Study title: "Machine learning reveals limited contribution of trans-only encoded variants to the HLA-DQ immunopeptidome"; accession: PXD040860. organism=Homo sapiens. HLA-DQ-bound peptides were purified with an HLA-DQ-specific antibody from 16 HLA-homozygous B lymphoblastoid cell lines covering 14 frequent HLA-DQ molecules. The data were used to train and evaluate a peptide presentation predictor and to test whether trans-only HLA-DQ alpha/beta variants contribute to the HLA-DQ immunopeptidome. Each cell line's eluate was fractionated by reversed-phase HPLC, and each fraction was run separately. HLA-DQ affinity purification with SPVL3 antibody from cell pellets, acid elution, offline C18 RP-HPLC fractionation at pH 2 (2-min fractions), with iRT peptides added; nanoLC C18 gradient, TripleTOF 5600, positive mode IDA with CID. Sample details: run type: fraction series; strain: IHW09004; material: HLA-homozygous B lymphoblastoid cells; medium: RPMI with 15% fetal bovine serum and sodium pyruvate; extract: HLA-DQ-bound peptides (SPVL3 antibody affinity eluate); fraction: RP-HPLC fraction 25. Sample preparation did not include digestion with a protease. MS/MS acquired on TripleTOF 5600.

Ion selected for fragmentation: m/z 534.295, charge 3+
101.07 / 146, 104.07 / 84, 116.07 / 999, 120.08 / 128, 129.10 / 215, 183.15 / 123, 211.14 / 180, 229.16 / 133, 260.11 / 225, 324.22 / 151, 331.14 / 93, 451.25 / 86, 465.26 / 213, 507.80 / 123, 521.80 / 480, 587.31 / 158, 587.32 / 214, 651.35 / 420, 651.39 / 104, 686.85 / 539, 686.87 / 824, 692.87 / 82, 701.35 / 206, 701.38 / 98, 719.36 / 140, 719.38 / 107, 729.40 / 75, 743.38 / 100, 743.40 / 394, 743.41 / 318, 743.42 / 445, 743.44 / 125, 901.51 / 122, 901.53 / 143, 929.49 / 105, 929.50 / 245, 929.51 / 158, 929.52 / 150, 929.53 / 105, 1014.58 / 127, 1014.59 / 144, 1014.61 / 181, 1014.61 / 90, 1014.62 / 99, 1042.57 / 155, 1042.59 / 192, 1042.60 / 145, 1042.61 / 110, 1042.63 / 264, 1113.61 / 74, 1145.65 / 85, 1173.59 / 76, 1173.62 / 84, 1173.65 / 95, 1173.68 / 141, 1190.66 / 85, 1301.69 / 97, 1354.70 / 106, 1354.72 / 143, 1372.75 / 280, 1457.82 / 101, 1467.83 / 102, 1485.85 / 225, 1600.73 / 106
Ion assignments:
y1 +P 116.07
y2 +L 229.16
b6 719.36
b8 +PL 929.50
b8^2 465.26
b9 +L 1042.59
b9^2 521.80
b10 +M 1173.62
b10^2 587.32
b11 +Q 1301.69
b11^2 651.35
b12 +A 1372.75
b12^2 686.87
b13 +L 1485.85
b13^2 743.41
y2-18 211.14
b6-18 701.35
b12-18 1354.72
b13-18 1467.83
a8 901.51
a9 1014.59
a10 1145.65
a13 1457.82
internal MQ 260.11
internal PLL 324.22
internal MQA 331.14
immonium Q 101.07
Match: KMRMATPLLMQALP (prob. 0.99)
Elemental formula: C70H125N19O17S3 | Explained intensity: 54% | Cleavages seen: 7 of 13 | Source protein: HLA class II histocompatibility antigen gamma chain (CD74, P04233) | Position in protein: 106-119 | Organism: Homo sapiens | Measured neutral mass: 1599.863 Da | Residues whose order the peaks leave open: K1-T6, P7-L8